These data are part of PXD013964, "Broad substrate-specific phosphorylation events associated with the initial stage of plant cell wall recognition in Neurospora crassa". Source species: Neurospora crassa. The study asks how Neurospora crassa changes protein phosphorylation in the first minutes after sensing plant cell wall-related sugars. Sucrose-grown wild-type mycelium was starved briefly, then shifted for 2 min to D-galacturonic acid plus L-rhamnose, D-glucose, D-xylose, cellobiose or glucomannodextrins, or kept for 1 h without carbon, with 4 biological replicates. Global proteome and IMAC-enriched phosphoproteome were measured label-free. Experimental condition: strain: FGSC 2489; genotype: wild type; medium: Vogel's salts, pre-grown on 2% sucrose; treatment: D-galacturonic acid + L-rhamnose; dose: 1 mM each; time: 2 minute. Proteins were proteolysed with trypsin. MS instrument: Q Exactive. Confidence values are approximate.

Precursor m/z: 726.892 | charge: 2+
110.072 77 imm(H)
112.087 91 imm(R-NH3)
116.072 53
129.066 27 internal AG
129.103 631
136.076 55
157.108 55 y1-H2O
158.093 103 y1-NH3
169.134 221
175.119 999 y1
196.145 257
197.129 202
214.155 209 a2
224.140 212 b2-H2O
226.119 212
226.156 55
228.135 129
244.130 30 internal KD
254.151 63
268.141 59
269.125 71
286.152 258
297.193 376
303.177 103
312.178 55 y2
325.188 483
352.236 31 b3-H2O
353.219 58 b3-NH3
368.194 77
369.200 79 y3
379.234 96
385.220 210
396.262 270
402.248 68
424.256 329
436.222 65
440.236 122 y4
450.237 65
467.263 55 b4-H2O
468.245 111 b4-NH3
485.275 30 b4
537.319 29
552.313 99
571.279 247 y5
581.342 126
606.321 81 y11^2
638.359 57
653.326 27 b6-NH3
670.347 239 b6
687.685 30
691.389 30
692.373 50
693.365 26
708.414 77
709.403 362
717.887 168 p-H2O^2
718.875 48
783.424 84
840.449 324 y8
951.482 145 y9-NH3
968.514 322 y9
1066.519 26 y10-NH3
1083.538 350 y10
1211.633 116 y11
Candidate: QLKDQGLVMAGHR (99%)
PTMs: none | Calculated mass: 1451.7667 Da | Bonds covered: 10 of 12 | Species: Neurospora crassa | Observed mass: 1451.769 Da